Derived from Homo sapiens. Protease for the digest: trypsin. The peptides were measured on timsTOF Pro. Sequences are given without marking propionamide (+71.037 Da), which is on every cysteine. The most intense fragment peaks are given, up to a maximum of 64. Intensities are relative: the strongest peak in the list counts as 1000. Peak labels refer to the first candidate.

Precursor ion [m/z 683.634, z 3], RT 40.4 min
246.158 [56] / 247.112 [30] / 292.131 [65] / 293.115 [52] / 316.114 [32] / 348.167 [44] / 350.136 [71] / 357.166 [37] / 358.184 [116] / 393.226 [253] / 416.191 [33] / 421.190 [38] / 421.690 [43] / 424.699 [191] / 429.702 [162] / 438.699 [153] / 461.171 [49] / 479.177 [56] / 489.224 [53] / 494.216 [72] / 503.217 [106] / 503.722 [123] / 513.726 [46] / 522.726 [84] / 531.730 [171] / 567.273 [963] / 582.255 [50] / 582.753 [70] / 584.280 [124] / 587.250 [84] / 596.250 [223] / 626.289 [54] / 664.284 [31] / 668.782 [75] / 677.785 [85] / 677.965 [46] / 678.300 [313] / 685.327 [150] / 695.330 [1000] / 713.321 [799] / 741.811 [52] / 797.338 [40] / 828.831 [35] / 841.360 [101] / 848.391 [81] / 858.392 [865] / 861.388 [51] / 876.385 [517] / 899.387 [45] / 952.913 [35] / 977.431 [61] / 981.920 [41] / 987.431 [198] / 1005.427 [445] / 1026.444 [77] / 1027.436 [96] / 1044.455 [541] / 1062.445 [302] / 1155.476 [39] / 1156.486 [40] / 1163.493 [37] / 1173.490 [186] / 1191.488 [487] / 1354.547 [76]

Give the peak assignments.
246.158 = y2; 292.131 = int YQ; 293.115 = int EY; 316.114 = int EGE; 348.167 = y5++; 350.136 = int YEG; 357.166 = b7++; 358.184 = b4; 393.226 = y3; 421.190 = y6-NH3++; 429.702 = y6++; 438.699 = b8++; 479.177 = int EYEG; 494.216 = y7++; 503.217 = b9++; 503.722 = b9++ M+1; 513.726 = y8-H2O++; 522.726 = y8++; 531.730 = b10++; 567.273 = y4; 584.280 = b6; 587.250 = y9++; 596.250 = b11++; 668.782 = y10++; 677.785 = b12++; 677.965 = precursor-NH3+++; 678.300 = y5-NH3; 685.327 = a7; 695.330 = y5; 713.321 = b7; 741.811 = b13++; 828.831 = b14++; 841.360 = y6-NH3; 848.391 = a8; 858.392 = y6; 876.385 = b8; 952.913 = y15++; 977.431 = a9; 987.431 = y7; 1005.427 = b9; 1026.444 = y8-H2O; 1027.436 = y8-NH3; 1044.455 = y8; 1062.445 = b10; 1155.476 = y9-H2O; 1156.486 = y9-NH3; 1163.493 = a11; 1173.490 = y9; 1191.488 = b11; 1354.547 = b12

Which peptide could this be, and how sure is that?
SGGRPEEYEGEYQCFAR, near certain

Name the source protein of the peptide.
Neurofascin (NFASC, O94856), residues 105 to 121.

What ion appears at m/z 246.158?
m/z 246.158 is assigned as y2, that is, the last 2 residues (AR), charge 1+.

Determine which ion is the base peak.
m/z 695.330 is labelled y5, which refers to the last 5 residues (QCFAR), charge 1+.